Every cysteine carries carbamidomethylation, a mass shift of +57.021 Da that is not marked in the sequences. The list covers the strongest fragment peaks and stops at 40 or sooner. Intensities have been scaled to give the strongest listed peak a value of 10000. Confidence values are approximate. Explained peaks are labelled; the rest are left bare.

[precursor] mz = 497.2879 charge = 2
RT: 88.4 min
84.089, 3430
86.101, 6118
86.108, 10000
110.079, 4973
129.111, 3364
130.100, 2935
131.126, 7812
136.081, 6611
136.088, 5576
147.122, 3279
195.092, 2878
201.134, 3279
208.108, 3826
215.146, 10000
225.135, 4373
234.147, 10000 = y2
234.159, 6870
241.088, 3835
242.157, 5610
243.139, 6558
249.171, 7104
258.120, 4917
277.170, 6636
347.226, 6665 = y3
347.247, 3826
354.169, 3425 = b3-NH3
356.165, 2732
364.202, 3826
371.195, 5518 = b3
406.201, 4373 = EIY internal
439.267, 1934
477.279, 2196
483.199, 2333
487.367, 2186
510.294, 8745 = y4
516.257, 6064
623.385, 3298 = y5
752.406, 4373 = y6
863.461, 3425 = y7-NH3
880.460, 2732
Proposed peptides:
1. LQEIYLSK (confidence 99%)
Modifications: none
Formula: C46H76N10O14
Mass error: +7.0 ppm
Cleavages seen: 5 of 7
Observed mass: 992.561 Da
Order not shown by the fragments: L1-Q2, S7-K8

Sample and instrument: Experimental condition: organism: Helicobacter pylori. Peptides were produced with trypsin as the protease.